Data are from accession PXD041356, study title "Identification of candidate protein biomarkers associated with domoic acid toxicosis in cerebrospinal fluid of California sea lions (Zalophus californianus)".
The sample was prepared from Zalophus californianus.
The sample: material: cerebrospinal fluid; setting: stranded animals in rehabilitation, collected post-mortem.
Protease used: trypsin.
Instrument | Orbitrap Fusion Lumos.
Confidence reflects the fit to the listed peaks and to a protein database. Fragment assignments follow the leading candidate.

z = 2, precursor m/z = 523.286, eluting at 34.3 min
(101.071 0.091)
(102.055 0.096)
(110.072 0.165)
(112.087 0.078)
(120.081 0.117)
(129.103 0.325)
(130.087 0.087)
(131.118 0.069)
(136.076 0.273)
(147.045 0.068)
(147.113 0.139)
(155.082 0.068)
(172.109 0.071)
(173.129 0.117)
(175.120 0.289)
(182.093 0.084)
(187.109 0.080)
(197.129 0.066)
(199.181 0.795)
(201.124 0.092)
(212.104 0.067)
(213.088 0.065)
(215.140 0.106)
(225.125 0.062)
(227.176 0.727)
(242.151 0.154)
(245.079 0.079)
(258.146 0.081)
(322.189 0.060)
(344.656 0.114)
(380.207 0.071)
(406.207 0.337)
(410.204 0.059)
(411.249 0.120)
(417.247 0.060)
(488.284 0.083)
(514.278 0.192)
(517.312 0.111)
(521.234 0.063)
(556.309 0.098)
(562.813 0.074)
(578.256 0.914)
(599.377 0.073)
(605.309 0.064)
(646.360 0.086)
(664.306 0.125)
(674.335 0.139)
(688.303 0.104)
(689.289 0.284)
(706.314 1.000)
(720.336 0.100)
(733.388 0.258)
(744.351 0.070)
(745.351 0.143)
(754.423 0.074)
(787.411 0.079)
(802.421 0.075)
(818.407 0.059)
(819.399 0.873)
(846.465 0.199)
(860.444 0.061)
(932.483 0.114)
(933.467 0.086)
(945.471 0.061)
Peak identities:
  175.120 y1 +R
  406.207 y4 +SSG
  521.234 y5 +D
  578.256 y6 +G
  706.314 y7 +Q
  819.399 y8 +I
  410.204 y8++
  932.483 y9 +L
  227.176 b2 +LL
  688.303 y7-H2O
  689.289 y7-NH3
  344.656 y7-H2O++
  199.181 a2
  514.278 prec-H2O++
  242.151 internal-IQ
  101.071 immonium Q
  112.087 immonium R-NH3
Interpretation: LLIQGDSSGR [0.99]
PTMs: none
Chemical formula: C43H76N14O16
Calculated monoisotopic mass: 1044.5564 Da
Intensity explained: 56%
Bonds covered: 7 of 9
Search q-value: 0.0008
Neutral mass: 1044.557 Da
Order not shown by the fragments: S7-G9